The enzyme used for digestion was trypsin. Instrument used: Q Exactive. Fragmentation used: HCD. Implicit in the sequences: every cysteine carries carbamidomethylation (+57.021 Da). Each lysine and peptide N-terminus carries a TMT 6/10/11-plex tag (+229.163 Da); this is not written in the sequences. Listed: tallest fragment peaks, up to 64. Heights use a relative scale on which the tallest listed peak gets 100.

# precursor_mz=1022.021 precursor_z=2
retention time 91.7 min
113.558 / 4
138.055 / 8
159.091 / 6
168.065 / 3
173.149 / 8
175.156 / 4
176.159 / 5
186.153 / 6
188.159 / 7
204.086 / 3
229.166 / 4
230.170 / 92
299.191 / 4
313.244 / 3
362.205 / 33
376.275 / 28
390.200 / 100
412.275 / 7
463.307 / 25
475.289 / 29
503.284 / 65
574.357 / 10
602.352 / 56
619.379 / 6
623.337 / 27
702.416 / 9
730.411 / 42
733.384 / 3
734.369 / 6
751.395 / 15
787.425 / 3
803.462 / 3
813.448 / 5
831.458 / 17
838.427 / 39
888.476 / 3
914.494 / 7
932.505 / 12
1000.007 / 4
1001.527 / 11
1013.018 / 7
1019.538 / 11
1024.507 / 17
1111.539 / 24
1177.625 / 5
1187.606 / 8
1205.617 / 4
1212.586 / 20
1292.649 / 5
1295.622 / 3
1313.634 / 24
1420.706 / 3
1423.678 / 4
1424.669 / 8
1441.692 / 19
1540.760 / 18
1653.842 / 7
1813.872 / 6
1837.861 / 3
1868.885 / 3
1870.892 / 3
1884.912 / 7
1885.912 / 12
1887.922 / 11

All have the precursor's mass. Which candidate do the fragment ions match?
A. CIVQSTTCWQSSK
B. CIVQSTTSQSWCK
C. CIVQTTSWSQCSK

Candidate C: CIVQTTSWSQCSK. b and y ions that find a matching peak: 12 for A, 11 for B and 22 for C.

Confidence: secure, 99%
What each peak is: 159.09 is Imm-W, 230.17 is whole tag, 362.21 is a1, 376.28 is y1, 390.20 is b1, 463.31 is y2, 475.29 is a2, 503.28 is b2, 574.36 is a3, 602.35 is b3, 623.34 is y3, 702.42 is a4, 730.41 is b4, 733.38 is y4-H2O, 734.37 is y4-NH3, 751.40 is y4, 803.46 is a5, 813.45 is b5-H2O, 831.46 is b5, 838.43 is y5, 914.49 is b6-H2O, 932.51 is b6, 1001.53 is b7-H2O, 1013.02 is prec-H2O++, 1019.54 is b7, 1024.51 is y6, 1111.54 is y7, 1177.63 is a8, 1187.61 is b8-H2O, 1205.62 is b8, 1212.59 is y8, 1292.65 is b9, 1295.62 is y9-H2O, 1313.63 is y9, 1420.71 is b10, 1423.68 is y10-H2O, 1424.67 is y10-NH3, 1441.69 is y10, 1540.76 is y11, 1653.84 is y12